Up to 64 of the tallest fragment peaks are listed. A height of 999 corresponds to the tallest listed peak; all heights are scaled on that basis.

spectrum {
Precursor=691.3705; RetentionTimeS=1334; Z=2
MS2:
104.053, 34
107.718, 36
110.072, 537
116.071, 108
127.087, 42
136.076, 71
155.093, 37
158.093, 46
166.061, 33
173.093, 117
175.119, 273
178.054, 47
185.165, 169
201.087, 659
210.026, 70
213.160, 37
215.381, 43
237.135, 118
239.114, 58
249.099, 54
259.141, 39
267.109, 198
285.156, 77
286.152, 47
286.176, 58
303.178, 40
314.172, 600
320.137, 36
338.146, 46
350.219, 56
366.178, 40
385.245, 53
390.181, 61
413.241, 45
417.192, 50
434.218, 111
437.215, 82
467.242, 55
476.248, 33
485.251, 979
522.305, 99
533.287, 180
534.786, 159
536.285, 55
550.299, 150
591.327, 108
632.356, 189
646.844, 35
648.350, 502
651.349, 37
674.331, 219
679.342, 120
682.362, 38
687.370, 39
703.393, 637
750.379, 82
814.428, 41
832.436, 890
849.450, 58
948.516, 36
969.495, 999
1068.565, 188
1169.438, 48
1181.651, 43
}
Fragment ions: immonium M = 104.053, immonium H = 110.072, y1-NH3 = 158.093, a2 = 173.093, y1 = 175.119, LV-CO internal = 185.165, b2 = 201.087, LV internal = 213.160, VH internal = 237.135, HE-CO internal = 239.114, HE-H2O internal = 249.099, HE internal = 267.109, y2-NH3 = 286.152, a3 = 286.176, y2 = 303.178, b3 = 314.172, HEA-H2O internal = 320.137, HEA internal = 338.146, LVH internal = 350.219, VHE internal = 366.178, a4 = 385.245, b4 = 413.241, y3-NH3 = 417.192, y3 = 434.218, VHEA internal = 437.215, y8-H2O++ = 476.248, y8++ = 485.251, a5 = 522.305, y4 = 533.287, y9++ = 534.786, b5 = 550.299, y10++ = 591.327, y5 = 632.356, y11-H2O++ = 646.844, a6 = 651.349, b6 = 679.342, precursor-H2O++ = 682.362, y6 = 703.393, b7 = 750.379, y7-H2O = 814.428, y7 = 832.436, b8 = 849.450, b9 = 948.516, y8 = 969.495, y9 = 1068.565, y10 = 1181.651
Peptide candidates:
1. AELVHEAVVMQR [high, 99%]
Modifications: none
Molecular formula: C59H100N18O18S
Calculated mass: 1380.7184 Da
Precursor error: +5.8 ppm
Intensity explained: 85%
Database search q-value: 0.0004
Measured neutral mass: 1380.726 Da

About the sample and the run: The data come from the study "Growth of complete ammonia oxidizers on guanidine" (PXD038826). Source species: Candidatus Nitrospira inopinata. The proteins had been digested by trypsin. Tandem mass spectra were obtained on Q Exactive HF by means of HCD fragmentation.